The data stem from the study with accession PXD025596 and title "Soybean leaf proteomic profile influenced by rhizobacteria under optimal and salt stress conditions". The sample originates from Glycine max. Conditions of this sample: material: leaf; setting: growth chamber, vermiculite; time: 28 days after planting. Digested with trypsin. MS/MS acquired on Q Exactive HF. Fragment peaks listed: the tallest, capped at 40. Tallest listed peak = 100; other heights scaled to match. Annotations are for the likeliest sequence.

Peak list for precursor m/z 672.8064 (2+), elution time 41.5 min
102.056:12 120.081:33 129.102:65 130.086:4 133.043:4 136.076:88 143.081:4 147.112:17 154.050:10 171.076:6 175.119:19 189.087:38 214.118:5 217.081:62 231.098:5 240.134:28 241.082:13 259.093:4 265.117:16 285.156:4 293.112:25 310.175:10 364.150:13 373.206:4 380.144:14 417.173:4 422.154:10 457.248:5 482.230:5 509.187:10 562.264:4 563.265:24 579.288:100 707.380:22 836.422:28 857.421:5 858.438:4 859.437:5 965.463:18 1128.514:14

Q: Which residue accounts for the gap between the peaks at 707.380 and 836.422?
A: Gap of 129.042 observed, consistent with residue mass 129.043 for glutamate (E).

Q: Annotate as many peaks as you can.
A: 102.06 immonium E; 136.08 immonium Y; 175.12 y1; 189.09 a2; 217.08 b2; 231.10 internal-EE-28; 241.08 internal-EE-18; 259.09 internal-EE; 265.12 internal-EY-28; 293.11 internal-EY; 380.14 b3; 422.15 internal-EYE; 482.23 y4; 509.19 b4; 562.26 y5-17; 579.29 y5; 707.38 y6; 836.42 y7; 965.46 y8

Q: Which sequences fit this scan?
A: SEYEEKPSYGR
Assignment confidence: 99%

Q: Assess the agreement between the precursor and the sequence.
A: Taking 672.8070 as the calculated m/z, the error equals -0.8 ppm.